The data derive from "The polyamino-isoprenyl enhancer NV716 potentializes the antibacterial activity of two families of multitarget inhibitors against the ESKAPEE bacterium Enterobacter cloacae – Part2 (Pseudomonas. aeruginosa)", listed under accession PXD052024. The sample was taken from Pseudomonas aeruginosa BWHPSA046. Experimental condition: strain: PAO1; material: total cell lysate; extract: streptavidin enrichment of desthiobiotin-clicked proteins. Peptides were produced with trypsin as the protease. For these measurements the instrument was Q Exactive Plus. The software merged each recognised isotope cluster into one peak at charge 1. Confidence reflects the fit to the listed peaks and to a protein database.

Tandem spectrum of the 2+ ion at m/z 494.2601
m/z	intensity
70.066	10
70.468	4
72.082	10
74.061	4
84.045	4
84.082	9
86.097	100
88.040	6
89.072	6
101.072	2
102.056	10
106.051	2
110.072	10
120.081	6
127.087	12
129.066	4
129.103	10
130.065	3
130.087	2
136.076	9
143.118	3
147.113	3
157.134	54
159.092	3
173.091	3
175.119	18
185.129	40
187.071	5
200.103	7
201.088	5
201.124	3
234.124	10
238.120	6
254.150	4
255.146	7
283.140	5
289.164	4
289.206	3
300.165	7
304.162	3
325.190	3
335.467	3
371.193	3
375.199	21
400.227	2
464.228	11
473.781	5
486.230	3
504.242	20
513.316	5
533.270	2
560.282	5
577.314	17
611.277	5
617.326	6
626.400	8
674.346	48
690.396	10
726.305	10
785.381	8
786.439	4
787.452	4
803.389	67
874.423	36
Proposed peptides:
  LAEGIEAER [99%]
Molecular formula: C41H70N12O16 | Calculated mass: 986.5033 Da | Bonds covered: 8 of 8 | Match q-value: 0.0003 | Observed mass: 986.506 Da | Stretches of unproven order: none
Matched peaks:
  175.119 y1
  304.162 y2
  375.199 y3
  504.242 y4
  617.326 y5
  674.346 y6
  803.389 y7
  874.423 y8
  185.129 b2
  371.193 b4
  486.230 y4-H2O
  300.165 y5-H2O^2
  785.381 y7-H2O
  157.134 a2
  173.091 AE-CO internal
  187.071 EG internal
  201.088 AE internal
  84.045 imm. E-H2O
  86.097 imm. L/I
  102.056 imm. E